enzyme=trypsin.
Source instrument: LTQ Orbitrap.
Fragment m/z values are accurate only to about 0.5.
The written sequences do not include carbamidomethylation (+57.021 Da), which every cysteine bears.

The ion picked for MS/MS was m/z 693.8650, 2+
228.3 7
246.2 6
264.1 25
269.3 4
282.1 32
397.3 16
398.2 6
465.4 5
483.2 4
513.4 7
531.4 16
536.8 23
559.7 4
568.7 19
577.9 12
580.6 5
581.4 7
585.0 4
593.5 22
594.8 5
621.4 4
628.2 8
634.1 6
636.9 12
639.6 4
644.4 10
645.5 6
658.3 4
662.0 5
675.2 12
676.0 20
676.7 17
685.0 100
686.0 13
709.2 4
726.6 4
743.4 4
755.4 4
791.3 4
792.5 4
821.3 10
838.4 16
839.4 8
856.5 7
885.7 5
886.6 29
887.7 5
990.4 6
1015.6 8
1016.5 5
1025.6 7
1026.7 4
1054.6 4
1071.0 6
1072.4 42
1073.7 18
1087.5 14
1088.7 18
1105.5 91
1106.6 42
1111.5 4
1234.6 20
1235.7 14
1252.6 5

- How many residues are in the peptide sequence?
  13 residues.

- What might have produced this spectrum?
  1. GGSLGENQIK(+6.02)DEK(+6.02), 99%

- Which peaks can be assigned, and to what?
  264.1	y2-H2O
282.1	y2
397.3	y3
398.2	y3 isotope
483.2	b6-H2O
513.4	y4-H2O
531.4	y4
536.8	y9++
593.5	y10++
636.9	y11++
644.4	y5
685.0	parent-H2O++
743.4	b8
755.4	y6-NH3
838.4	b9-H2O
856.5	b9
886.6	y7
887.7	y7 isotope
990.4	b10
1015.6	y8
1016.5	y8 isotope
1054.6	y9-H2O
1072.4	y9
1087.5	b11-H2O
1088.7	b11-NH3
1105.5	b11
1106.6	b11 isotope
1234.6	b12
1235.7	b12 isotope

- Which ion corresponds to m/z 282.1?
  The ion y2 accounts for m/z 282.1: the last 2 residues (EK), charge 1+.

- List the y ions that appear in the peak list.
  y2, y3, y4, y5, y7, y8, y9, y10 and y11.

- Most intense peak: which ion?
  At m/z 685.0: parent-H2O++, corresponding to the whole peptide after loss of water.